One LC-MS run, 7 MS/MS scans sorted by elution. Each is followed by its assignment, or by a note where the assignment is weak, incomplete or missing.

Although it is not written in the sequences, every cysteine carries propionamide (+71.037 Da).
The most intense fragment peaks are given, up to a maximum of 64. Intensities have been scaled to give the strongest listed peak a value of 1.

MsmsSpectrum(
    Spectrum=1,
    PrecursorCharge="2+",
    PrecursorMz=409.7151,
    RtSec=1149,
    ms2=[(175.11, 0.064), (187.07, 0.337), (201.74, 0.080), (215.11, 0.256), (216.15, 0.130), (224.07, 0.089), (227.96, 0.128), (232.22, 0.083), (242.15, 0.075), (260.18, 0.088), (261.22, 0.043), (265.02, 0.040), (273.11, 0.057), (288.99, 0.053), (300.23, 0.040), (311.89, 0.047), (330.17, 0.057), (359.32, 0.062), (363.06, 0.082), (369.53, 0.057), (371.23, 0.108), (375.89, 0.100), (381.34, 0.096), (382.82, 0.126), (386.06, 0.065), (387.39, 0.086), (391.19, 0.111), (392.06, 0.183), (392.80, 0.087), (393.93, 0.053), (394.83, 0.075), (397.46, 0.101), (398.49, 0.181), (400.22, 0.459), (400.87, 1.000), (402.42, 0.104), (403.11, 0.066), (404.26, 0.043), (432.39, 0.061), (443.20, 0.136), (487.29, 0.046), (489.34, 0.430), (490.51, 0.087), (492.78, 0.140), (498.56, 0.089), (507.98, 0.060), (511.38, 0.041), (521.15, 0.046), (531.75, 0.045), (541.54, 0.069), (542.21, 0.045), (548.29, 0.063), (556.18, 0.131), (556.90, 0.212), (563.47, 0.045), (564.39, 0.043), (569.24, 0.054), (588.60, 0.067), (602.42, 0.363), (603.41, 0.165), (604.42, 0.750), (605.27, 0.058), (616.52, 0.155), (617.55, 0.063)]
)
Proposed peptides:
- TLDIGGDK: 0.60
Precursor neutral mass: 817.416 Da
Identified fragments:
400.87: precursor-18^2
604.42: y6
489.34: y5
187.07: a2
215.11: b2
443.20: b4
490.51: y5 iso1
605.27: y6 iso1
330.17: b3

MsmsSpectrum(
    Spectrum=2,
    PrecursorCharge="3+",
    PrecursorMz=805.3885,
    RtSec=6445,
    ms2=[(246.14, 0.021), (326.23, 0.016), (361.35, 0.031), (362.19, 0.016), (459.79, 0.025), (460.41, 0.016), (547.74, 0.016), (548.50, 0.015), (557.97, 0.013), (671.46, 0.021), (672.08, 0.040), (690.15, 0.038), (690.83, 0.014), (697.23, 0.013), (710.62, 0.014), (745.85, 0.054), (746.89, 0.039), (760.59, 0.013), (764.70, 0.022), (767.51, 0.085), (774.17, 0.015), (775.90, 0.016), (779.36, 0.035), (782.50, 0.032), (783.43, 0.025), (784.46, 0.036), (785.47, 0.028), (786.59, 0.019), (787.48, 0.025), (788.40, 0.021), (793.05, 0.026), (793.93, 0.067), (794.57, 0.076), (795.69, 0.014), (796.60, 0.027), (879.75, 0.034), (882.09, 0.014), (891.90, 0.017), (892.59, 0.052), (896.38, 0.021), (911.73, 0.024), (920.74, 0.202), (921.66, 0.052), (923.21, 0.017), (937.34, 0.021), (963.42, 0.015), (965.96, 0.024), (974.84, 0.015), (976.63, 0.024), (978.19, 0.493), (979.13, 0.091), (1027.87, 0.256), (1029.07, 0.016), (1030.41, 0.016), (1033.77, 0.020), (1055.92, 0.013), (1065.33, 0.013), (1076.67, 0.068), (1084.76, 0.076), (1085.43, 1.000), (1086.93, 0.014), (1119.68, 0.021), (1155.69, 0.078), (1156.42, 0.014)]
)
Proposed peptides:
- NMDVDGYEAIQLAYGDVKEKR: 0.99
Molecular formula: C104H164N28O36S; Precursor mass error: -6.1 ppm; Share of listed intensity explained: 58%; Bonds covered: 6 of 20; Precursor neutral mass: 2413.144 Da
Identified fragments:
1085.43: y19^2
978.19: y17^2
1027.87: y18^2
920.74: y16^2
767.51: y20^3
745.85: y13^2
246.14: b2
896.38: a8

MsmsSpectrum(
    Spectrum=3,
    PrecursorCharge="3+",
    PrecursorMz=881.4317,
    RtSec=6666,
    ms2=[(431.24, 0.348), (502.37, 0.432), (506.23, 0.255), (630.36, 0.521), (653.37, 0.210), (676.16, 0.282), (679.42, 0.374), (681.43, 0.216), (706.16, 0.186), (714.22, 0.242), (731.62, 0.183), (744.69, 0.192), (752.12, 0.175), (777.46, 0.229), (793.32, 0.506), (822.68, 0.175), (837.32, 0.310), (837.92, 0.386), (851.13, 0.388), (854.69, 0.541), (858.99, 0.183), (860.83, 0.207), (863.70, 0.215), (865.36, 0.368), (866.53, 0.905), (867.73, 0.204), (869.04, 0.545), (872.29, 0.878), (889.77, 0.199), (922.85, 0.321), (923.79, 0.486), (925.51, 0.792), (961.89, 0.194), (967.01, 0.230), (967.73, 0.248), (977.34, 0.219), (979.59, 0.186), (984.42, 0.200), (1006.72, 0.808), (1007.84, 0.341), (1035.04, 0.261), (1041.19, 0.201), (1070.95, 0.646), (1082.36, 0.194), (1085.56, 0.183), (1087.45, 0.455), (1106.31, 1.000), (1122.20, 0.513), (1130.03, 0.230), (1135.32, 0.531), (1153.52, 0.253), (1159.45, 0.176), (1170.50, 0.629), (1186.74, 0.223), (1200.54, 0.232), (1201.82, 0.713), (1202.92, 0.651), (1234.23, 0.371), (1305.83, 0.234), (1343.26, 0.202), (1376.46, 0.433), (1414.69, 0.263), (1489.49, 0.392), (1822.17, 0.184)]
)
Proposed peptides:
- IGGTFVQSESEVAAINM[Oxidation]VYGAAGAGAR: 0.90
Molecular formula: C113H180N32O39S; Precursor mass error: -2.8 ppm; Share of listed intensity explained: 34%; Bonds covered: 8 of 26; Precursor neutral mass: 2641.273 Da
Identified fragments:
1106.31: b22^2
1006.72: b19^2
925.51: b18^2
1070.95: b21^2
1170.50: b24^2
1135.32: b11 or b23^2
630.36: y8
793.32: y9
1376.46: b14
502.37: y6
1489.49: b15
1234.23: b26^2 or b12
431.24: y5
1153.52: y12
653.37: b13^2

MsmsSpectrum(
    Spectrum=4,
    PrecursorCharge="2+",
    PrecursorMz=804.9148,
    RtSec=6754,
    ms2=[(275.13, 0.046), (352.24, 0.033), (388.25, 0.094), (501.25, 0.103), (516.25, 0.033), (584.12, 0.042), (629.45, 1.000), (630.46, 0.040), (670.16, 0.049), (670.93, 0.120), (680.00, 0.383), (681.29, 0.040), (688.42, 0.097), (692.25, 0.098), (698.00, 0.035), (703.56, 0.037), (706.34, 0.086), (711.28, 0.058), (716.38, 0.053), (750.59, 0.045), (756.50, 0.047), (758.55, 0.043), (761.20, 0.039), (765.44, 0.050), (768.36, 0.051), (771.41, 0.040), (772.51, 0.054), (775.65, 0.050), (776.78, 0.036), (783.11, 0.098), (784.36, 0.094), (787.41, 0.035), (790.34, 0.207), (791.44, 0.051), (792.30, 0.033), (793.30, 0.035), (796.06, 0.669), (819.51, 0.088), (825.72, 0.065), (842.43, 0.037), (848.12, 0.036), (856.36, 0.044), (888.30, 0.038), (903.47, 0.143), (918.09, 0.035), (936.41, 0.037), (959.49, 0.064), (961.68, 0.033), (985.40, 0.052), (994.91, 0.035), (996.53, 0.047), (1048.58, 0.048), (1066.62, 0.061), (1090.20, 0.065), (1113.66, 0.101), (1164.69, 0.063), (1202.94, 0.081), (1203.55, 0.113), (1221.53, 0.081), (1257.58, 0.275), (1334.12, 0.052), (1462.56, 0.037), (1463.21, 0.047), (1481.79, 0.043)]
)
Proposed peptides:
- SYTPQEISAMILQK: 0.99
Molecular formula: C71H117N17O23S; Precursor mass error: -4.9 ppm; Share of listed intensity explained: 61%; Bonds covered: 8 of 13; Precursor neutral mass: 1607.815 Da
Identified fragments:
629.45: y11^2
796.06: precursor-18^2
680.00: y12^2
1257.58: y11
790.34: y7
903.47: y8
670.93: y12-18^2
1203.55: b11-18
501.25: y4
388.25: y3
819.51: b7
706.34: b6
1221.53: b11
959.49: b9-18
772.51: y7-18
275.13: y2
888.30: b8-18
1462.56: b13
352.24: b3

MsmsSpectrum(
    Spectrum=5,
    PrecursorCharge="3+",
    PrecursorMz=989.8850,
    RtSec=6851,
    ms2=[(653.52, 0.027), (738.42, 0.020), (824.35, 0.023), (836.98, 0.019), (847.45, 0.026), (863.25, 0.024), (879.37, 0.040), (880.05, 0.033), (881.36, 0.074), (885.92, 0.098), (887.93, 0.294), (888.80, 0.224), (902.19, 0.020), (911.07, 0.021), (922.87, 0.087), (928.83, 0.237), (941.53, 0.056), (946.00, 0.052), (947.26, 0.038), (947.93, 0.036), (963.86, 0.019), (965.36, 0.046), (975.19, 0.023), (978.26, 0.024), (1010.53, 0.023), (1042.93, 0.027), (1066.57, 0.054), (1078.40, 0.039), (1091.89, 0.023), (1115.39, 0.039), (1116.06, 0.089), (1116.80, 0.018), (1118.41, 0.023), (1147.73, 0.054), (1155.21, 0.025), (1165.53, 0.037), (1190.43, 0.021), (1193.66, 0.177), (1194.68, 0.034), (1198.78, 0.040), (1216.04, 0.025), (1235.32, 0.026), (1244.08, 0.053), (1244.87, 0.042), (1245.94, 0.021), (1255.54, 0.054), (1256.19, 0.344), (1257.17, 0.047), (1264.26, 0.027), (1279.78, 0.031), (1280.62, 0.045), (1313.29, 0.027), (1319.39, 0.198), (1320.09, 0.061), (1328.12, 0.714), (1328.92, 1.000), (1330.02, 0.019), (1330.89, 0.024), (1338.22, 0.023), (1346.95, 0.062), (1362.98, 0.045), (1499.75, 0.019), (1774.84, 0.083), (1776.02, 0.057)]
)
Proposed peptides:
- ALKPAGTVVQLDPQESADFLLEKLKEK: 0.90
Molecular formula: C134H223N33O42; Precursor mass error: +0.1 ppm; Share of listed intensity explained: 43%; Bonds covered: 8 of 26; Precursor neutral mass: 2966.633 Da
Identified fragments:
1328.12: y24^2
887.93: y15^2
928.83: y25^3
1319.39: y24-18^2
1193.66: b12
885.92: y24^3
1116.06: y19^2
922.87: y25-18^3 or y25-17^3
1774.84: y15
1346.95: b25^2
1776.02: y15 iso1
1147.73: y9
1244.08: y22^2
1194.68: b12 iso1
1279.78: y23^2
911.07: b18^2
738.42: b8

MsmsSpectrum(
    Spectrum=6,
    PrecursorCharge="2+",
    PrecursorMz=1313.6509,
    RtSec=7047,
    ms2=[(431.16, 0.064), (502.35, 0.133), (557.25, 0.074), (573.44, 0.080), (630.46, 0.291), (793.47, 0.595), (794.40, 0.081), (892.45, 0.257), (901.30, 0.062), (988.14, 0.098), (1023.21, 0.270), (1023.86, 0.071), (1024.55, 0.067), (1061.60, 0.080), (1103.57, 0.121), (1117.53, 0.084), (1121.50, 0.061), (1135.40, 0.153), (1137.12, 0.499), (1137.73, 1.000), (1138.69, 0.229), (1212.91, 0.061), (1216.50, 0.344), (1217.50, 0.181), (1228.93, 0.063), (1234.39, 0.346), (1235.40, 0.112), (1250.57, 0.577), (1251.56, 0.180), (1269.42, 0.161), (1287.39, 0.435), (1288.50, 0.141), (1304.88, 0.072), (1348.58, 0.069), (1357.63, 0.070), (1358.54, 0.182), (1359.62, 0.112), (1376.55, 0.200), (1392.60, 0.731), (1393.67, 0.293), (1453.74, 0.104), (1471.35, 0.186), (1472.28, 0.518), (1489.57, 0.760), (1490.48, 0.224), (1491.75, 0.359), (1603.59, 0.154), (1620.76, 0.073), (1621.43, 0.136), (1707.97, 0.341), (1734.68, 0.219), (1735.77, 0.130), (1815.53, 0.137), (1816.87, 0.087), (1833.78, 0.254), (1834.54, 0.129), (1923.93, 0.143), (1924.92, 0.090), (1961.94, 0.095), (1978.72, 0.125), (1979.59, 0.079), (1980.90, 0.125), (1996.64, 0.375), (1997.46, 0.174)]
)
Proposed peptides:
- IGGTFVQSESEVAAINMVYGAAGAGAR: 0.99
Molecular formula: C113H180N32O38S; Precursor mass error: +0.6 ppm; Share of listed intensity explained: 77%; Bonds covered: 15 of 26; Precursor neutral mass: 2625.287 Da
Identified fragments:
1137.73: y12
1489.57: b15
1392.60: y15
793.47: y9
1250.57: y13
1287.39: b13-18
1996.64: b19
1491.75: y16
1234.39: b12
1216.50: b12-18
1707.97: y18
1393.67: y15 iso1
630.46: y8
1023.21: y11
892.45: y10
1833.78: b18
1138.69: y12 iso1
1490.48: b15 iso1
1734.68: b17
1376.55: b14
1358.54: b14-18
1251.56: y13 iso1
1997.46: b19 iso1
1603.59: b16
1135.40: b11
1923.93: y20
502.35: y6
1735.77: b17 iso1
1978.72: b19-18
1235.40: b12 iso1
1924.92: y20 iso1
1816.87: b18-17
1117.53: b11-18
794.40: y9 iso1
573.44: y7
1979.59: b19-18 iso1
557.25: b6-18
1620.76: y17
1348.58: a14
431.16: y5
1228.93: y25^2
901.30: b9-18

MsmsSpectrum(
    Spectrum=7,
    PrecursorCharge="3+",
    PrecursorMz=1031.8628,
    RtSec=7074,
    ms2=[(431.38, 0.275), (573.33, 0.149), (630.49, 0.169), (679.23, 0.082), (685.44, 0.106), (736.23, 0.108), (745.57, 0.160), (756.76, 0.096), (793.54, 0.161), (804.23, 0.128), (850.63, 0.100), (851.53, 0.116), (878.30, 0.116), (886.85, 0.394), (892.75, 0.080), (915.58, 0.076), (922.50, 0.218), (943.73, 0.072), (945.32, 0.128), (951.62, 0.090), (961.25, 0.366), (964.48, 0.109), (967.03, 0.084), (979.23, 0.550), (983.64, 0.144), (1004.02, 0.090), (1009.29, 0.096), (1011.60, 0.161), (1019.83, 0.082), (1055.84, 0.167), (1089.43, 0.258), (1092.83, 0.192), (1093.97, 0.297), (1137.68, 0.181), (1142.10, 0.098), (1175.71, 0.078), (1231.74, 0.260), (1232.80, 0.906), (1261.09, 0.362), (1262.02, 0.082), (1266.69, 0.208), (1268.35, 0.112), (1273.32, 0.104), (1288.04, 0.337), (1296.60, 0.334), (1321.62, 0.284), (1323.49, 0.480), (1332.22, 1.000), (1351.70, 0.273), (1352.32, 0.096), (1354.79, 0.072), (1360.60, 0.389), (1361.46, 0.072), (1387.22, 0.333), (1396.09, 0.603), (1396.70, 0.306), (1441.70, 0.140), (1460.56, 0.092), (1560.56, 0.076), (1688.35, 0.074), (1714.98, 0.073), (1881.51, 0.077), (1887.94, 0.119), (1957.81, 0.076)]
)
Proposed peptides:
- ELPKIGGTFVQSESEVAAINMVYGAAGAGAR: 0.99
Molecular formula: C135H217N37O44S; Precursor mass error: +2.1 ppm; Share of listed intensity explained: 59%; Bonds covered: 15 of 30; Precursor neutral mass: 3092.567 Da
Identified fragments:
1332.22: b26^2
1232.80: b23^2
1396.09: b28^2
979.23: b19^2
1323.49: b26-18^2
886.85: b17^2
1360.60: b27^2
1261.09: b24^2
1288.04: b25-18^2
1296.60: b25^2
1387.22: b28-18^2
431.38: y5
922.50: b18^2
1092.83: b21-18^2
1137.68: y12
630.49: y8
793.54: y9
573.33: y7
851.53: b16^2
878.30: b17-18^2
1460.56: b30^2
951.62: y29^3
892.75: y10
915.58: a9
943.73: b9

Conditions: Organism: Eubacterium maltosivorans. Cells harvested at late exponential phase; in-stage-tip preparation with DTT reduction, acrylamide alkylation, on-tip trypsin digestion on C18 membranes; nanoLC-MS/MS on an LTQ-Orbitrap XL. Experimental condition: material: cells; time: late exponential phase. Proteolysis: trypsin. The method of fragmentation was CID. Fragment m/z values are accurate only to about 0.5.